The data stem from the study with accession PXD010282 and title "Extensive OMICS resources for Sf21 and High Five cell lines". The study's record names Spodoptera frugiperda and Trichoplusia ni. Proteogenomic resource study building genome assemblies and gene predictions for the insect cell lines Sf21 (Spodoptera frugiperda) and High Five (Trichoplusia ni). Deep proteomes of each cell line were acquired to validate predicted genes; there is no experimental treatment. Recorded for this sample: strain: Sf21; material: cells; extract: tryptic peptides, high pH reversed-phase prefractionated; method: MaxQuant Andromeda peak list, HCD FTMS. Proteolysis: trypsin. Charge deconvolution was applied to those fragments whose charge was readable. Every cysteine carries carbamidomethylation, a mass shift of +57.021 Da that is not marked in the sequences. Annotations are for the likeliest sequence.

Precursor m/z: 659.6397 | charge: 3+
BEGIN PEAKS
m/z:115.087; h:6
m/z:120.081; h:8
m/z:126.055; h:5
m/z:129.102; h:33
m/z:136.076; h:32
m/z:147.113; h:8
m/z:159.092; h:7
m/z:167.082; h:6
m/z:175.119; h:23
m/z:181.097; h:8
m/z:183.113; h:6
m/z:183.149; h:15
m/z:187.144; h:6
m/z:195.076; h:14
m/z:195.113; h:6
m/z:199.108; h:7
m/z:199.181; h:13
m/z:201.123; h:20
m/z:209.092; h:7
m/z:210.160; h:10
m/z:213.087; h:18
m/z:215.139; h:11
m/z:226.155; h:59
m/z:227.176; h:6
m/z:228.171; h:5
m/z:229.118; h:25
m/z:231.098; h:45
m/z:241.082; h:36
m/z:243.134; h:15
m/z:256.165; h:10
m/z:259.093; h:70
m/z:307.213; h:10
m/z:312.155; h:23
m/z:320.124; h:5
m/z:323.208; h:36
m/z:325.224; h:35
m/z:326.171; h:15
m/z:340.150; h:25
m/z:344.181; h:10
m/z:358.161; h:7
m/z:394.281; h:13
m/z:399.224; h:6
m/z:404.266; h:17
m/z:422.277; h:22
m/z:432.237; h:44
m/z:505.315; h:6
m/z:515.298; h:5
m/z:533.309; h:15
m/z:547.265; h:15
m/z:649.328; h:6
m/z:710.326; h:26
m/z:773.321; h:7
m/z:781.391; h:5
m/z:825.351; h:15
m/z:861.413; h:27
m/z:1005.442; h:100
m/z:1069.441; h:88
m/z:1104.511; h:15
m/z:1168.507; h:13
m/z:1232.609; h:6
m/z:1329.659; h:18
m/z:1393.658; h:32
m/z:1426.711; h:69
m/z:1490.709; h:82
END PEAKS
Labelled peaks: 175.12 -> y1 +R, 432.24 -> y3 +WA, 547.27 -> y4 +D, 710.33 -> y5 +Y, 825.35 -> y6 +D, 1069.44 -> y8 +PM[Oxidation], 1168.51 -> y9 +V, 1393.66 -> y11 +PK, 1490.71 -> y12 +P, 259.09 -> b2 +EE, 358.16 -> b3 +V, 1005.44 -> y8-CH4SO, 1104.51 -> y9-CH4SO, 1232.61 -> y10-CH4SO, 1329.66 -> y11-CH4SO, 1426.71 -> y12-CH4SO, 241.08 -> b2-H2O, 340.15 -> b3-H2O, 231.10 -> a2, 195.11 -> internal-PP, 201.12 -> internal-EV-CO, 226.16 -> internal-PK, 228.17 -> internal-KV, 229.12 -> internal-EV, 323.21 -> internal-PPK, 325.22 -> internal-PKV, 326.17 -> internal-VEP, 422.28 -> internal-PPKV, 136.08 -> imm Y, 159.09 -> imm W
Sequence: EEVEPPKVPM[Oxidation]DYDWAR (confidence 99%)
Chemical formula: C88H129N21O29S | Theoretical neutral mass: 1975.8986 Da | Bond coverage: 11 of 15 | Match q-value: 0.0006 | Observed mass: 1975.897 Da